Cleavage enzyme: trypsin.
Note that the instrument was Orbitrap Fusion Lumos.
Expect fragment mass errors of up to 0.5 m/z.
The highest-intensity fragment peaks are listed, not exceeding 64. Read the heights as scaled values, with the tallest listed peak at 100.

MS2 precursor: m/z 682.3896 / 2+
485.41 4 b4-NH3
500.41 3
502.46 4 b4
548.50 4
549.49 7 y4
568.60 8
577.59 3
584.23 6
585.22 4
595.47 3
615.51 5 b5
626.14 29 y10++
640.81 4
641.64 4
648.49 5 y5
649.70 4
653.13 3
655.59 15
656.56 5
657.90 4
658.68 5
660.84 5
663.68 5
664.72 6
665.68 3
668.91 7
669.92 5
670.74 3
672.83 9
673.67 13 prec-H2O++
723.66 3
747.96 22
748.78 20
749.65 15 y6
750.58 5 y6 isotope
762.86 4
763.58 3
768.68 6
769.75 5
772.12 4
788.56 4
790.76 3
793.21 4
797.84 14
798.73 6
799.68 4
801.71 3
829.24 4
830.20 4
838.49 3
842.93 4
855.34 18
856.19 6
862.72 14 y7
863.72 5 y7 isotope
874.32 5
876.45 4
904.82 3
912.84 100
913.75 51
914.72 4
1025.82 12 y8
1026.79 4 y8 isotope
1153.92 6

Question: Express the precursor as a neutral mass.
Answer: 1362.765 Da, i.e. (m/z − 1.00728) × 2.

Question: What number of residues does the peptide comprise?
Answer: The peptide has 11 residues.

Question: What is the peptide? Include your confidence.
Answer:
- LPQYLTVQFVR (99%)

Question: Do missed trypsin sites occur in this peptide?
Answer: Missed sites: 0.

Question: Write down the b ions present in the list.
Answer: b4 and b5.

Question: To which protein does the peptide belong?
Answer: Ubiquitin carboxyl-terminal hydrolase (SELMODRAFT_184724, D8T226), residues 303 to 313 (shared; other genes: 1).